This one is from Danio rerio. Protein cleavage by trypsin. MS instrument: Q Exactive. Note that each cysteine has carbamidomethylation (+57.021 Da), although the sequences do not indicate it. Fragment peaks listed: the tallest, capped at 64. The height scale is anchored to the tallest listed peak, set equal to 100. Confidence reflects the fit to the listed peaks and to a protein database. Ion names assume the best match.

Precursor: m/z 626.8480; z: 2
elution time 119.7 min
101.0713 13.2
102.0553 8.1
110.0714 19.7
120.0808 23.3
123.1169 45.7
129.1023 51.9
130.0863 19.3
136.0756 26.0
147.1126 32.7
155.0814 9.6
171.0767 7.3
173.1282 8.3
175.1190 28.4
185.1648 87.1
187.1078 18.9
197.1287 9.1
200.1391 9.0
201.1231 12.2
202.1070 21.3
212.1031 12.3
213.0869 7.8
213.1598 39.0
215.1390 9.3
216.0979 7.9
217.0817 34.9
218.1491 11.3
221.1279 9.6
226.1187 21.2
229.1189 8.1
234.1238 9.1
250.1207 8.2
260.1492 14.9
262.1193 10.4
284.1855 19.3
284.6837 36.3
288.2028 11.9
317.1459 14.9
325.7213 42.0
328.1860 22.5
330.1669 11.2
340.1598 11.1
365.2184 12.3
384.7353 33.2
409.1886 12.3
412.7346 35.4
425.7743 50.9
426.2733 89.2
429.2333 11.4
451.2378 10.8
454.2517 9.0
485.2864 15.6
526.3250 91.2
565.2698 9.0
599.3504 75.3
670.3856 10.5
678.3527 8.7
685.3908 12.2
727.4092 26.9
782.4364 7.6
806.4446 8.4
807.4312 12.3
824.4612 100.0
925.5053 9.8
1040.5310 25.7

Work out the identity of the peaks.
147.1126 = y1 +K | 599.3504 = y5 | 670.3856 = y6 +A | 727.4092 = y7 +G | 824.4612 = y8 +P | 412.7346 = y8++ | 925.5053 = y9 +T | 1040.5310 = y10 +D | 213.1598 = b2 +VL | 328.1860 = b3 +D | 429.2333 = b4 +T | 129.1023 = y1-H2O | 130.0863 = y1-NH3 | 807.4312 = y8-NH3 | 454.2517 = y9-H2O++ | 185.1648 = a2 | 226.1187 = int PGA | 330.1669 = int LDT | 340.1598 = int PQN | 565.2698 = int PGAPQN | 101.0713 = Q immonium

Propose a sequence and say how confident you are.
VLDTPGAPQNLK
P(correct): 99%

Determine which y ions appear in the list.
y1, y5, y6, y7, y8, y9 and y10.

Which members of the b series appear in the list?
b2, b3 and b4.

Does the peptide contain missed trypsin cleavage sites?
None were missed.

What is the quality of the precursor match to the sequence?
Theoretical m/z 626.8484; mass error -0.7 ppm.